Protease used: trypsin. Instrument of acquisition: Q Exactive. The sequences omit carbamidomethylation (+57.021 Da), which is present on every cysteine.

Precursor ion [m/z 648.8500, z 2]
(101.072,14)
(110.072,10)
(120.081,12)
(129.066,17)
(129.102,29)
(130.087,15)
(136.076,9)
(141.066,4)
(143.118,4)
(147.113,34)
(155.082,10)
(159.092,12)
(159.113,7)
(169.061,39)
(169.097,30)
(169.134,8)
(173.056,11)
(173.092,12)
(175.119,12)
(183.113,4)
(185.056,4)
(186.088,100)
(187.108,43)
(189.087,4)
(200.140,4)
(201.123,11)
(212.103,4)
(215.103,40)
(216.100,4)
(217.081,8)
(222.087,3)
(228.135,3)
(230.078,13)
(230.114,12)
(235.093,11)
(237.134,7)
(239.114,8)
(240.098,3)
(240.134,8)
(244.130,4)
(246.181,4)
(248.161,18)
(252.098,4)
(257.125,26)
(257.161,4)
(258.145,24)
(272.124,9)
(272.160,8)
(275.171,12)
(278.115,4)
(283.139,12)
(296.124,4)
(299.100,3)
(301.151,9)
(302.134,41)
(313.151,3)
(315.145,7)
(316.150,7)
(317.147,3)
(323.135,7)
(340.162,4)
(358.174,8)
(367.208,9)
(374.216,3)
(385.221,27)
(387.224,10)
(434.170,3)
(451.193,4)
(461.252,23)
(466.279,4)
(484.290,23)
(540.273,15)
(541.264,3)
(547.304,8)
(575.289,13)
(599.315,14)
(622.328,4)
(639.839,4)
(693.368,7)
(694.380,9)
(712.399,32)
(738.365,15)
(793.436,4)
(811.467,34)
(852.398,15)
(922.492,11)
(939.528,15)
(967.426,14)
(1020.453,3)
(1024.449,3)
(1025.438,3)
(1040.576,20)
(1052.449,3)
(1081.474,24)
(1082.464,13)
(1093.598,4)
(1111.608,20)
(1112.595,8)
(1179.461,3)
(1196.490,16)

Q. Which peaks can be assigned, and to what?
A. 147.11 is y1 +K, 248.16 is y2 +T, 385.22 is y3 +H, 484.29 is y4 +V, 599.32 is y5 +D, 712.40 is y6 +L, 811.47 is y7 +V, 939.53 is y8 +Q, 1040.58 is y9 +T, 1111.61 is y10 +A, 186.09 is b2 +GQ, 257.13 is b3 +A, 358.17 is b4 +T, 129.10 is y1-H2O, 130.09 is y1-NH3, 367.21 is y3-H2O, 466.28 is y4-H2O, 922.49 is y8-NH3, 1093.60 is y10-H2O, 547.30 is y10-H2O^2+, 169.06 is b2-NH3, 239.11 is b3-H2O, 240.10 is b3-NH3, 340.16 is b4-H2O, 639.84 is p-H2O^2+, 283.14 is QAT-H2O internal, 301.15 is QAT internal, 101.07 is imm Q, 110.07 is imm H

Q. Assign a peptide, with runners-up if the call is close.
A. GQATQVLDVHTK
Confidence in the match: secure

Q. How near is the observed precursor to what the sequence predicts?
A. The calculated value is m/z 648.8490, and the resulting error is +1.6 ppm.

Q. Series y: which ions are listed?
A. y1, y2, y3, y4, y5, y6, y7, y8, y9 and y10.

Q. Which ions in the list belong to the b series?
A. b2, b3 and b4.